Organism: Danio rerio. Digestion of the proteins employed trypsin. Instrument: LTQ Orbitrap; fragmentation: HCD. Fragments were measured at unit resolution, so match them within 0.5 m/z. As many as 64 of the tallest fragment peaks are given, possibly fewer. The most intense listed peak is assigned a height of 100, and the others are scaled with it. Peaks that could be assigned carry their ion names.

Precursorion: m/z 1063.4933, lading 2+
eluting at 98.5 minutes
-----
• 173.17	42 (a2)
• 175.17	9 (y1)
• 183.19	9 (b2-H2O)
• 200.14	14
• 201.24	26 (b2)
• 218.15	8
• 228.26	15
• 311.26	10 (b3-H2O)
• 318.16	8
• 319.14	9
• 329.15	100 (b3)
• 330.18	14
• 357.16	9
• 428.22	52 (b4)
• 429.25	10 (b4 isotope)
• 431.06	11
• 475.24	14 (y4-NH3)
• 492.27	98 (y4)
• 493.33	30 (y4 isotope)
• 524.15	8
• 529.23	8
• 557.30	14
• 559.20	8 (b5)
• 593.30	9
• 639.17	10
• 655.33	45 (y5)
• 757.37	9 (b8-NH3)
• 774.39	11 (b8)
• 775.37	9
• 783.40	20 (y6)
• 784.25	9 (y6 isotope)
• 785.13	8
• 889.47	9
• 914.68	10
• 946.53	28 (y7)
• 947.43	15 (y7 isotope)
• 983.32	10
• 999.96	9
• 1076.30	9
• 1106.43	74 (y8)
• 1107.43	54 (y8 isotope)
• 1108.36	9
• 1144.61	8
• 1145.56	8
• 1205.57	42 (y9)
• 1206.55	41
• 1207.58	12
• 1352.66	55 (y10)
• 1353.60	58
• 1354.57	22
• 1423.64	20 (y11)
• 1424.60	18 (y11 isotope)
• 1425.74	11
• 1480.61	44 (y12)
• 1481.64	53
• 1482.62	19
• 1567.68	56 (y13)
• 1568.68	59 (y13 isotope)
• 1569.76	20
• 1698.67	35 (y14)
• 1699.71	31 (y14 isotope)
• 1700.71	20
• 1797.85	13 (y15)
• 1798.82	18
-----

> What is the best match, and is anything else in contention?
SIQVMSGAFVC[+57.0215]YQYPGYR
Estimated confidence: 99%

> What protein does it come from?
Crystallin, beta A1b (cryba1b, Q6DGY4), residues 143 to 160.

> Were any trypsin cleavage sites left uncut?
The peptide contains none.

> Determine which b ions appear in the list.
b2, b3, b4, b5 and b8.